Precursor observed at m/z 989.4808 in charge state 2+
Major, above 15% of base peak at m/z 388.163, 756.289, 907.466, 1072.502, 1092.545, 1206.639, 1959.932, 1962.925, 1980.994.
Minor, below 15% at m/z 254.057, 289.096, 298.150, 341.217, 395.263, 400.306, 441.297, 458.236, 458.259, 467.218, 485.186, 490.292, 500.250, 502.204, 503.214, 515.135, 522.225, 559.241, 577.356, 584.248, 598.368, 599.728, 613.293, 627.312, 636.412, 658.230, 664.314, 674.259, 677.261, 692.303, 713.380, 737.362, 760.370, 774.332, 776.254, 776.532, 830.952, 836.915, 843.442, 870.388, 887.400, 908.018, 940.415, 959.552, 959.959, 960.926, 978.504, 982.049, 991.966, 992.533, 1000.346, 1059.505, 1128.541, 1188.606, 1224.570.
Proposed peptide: QC[Carbamidomethyl]VNGDVLNAGIC[Carbamidomethyl]STITR
Reliability: almost certain
Chemical formula: C79H136N26O29S2; Bond coverage: 9 of 17; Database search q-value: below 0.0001; Organism: Caulobacter vibrioides; Neutral mass: 1976.947 Da; Specificity: one end was not made by the enzyme; Residues whose order the peaks leave open: Q1-C2, G5-D6, V7-L8, G11-I12, C13-S14, T15-R18
Peak identities: 289.10 (b2), 388.16 (b3), 485.19 (b4-NH3), 490.29 (y4), 502.20 (b4), 674.26 (b6), 737.36 (y6), 756.29 (b7-NH3), 836.92 (y16-NH3 2+), 907.47 (y8), 978.50 (y9), 1092.55 (y10), 1188.61 (y11-NH3), 1224.57 (b12-NH3)

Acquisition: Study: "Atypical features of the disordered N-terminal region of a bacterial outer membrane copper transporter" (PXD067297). Organism: Caulobacter vibrioides NA1000. The sample: strain: NA1000; medium: PYE. enzyme=trypsin. Acquisition instrument: timsTOF Pro.